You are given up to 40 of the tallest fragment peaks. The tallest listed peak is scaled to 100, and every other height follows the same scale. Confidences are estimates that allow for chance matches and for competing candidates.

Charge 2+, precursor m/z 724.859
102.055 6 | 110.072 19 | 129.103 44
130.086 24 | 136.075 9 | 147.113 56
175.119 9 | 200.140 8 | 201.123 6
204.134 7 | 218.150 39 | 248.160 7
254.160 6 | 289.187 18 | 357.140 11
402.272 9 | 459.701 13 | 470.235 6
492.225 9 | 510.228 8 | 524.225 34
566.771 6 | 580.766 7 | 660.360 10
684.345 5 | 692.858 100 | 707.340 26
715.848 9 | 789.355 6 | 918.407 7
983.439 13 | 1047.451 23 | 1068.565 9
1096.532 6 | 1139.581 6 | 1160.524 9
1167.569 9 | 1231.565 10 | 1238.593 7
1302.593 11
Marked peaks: E immonium (102.055), y1-H2O (129.103), y1-NH3 (130.086), y1 (147.113), y2-H2O (200.140), y2-NH3 (201.123), y2 (218.150), b2 (254.160), y3 (289.187), y4 (402.272), b8++ (459.701), b4 (470.235), b9++ (524.225), b10++ (580.766), y6 (660.360), precursor-CH4SO++ (692.858), precursor-H2O++ (715.848), b7 (789.355), b8 (918.407), b9-CH4SO (983.439), b9 (1047.451), b10-CH4SO (1096.532), b10 (1160.524), b11-CH4SO (1167.569), b11 (1231.565), b12 (1302.593)
Peptide: PRSEM[+15.9949]TAEELAAK [99%]
PTMs: oxidation on M5; Calculated monoisotopic mass: 1447.6977 Da; Share of listed intensity explained: 78%; Cleavages seen: 8 of 12; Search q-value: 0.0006; Protein: Probable small nuclear ribonucleoprotein Sm D2 (snr-4, Q18786); Residues the ladder does not order: P1-R2, S3-E4, M5-A7

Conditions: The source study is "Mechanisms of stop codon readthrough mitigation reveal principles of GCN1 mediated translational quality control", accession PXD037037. The study covers Caenorhabditis elegans and Homo sapiens. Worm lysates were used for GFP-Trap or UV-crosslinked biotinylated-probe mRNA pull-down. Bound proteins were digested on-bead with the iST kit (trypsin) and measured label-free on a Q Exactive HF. The digestion used trypsin. MS2 spectra: HCD, acquired on Q Exactive HF.